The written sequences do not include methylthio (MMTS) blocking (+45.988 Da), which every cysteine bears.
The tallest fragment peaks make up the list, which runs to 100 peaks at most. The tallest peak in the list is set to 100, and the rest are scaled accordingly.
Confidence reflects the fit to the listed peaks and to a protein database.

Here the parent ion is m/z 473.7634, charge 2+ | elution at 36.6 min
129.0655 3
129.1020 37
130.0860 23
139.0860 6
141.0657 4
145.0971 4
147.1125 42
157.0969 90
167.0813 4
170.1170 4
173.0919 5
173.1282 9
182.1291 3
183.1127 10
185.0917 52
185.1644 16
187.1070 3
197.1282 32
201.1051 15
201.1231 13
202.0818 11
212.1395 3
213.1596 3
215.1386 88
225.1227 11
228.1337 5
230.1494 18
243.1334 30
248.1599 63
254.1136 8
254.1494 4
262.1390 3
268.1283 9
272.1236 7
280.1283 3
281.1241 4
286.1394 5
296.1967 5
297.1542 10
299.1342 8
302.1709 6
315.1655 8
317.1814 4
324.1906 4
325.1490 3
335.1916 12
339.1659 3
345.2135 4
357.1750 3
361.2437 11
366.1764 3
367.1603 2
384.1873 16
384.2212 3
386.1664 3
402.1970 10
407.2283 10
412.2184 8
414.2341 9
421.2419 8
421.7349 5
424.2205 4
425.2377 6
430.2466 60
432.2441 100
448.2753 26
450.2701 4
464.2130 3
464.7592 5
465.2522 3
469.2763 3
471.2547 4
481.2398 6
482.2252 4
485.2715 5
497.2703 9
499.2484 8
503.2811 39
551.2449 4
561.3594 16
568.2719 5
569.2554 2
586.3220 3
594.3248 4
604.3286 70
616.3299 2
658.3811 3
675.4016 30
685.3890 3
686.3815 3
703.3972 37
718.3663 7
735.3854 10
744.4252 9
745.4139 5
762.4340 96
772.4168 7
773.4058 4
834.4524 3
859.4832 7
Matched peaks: 147.1125 y1 +K, 248.1599 y2 +T, 361.2437 y3 +I, 448.2753 y4 +S, 561.3594 y5 +L, 675.4016 y6 +N, 762.4340 y7 +S, 859.4832 y8 +P, 430.2466 y8(2+), 185.0917 b2 +SP, 272.1236 b3 +S, 386.1664 b4 +N, 499.2484 b5 +L, 129.1020 y1-H2O, 130.0860 y1-NH3, 230.1494 y2-H2O, 658.3811 y6-NH3, 744.4252 y7-H2O, 745.4139 y7-NH3, 421.2419 y8-H2O(2+), 421.7349 y8-NH3(2+), 167.0813 b2-H2O, 254.1136 b3-H2O, 481.2398 b5-H2O, 482.2252 b5-NH3, 568.2719 b6-H2O, 569.2554 b6-NH3, 157.0969 a2, 471.2547 a5, 464.7592 precursor-H2O(2+), 465.2522 precursor-NH3(2+), 173.1282 LS-CO internal, 183.1127 LS-H2O internal, 197.1282 IT-H2O internal, 201.1231 LS internal, 202.0818 SN internal, 215.1386 IT internal, 228.1337 NL internal, 281.1241 PSN-H2O internal, 297.1542 SNL-H2O internal, 299.1342 PSN internal, 302.1709 SIT internal, 315.1655 SNL internal, 402.1970 SNLS internal, 412.2184 PSNL internal
Putative peptide: SPSNLSITK, probability 0.99
Modified residues: none; Calculated mass: 945.5131 Da; Mass error: -0.9 ppm; Intensity explained: 62%; Protein: Protein CHUP1, chloroplastic (AXG93_1593s1130, A0A176WMQ7); Residues: 621-629; Taxon: Marchantia polymorpha; Precursor neutral mass: 945.512 Da; Stretches of unproven order: none

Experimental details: The sample analysed here came from Marchantia polymorpha. Enzyme used for proteolysis: trypsin. Instrument used: Orbitrap Exploris 480. Fragmentation used: HCD.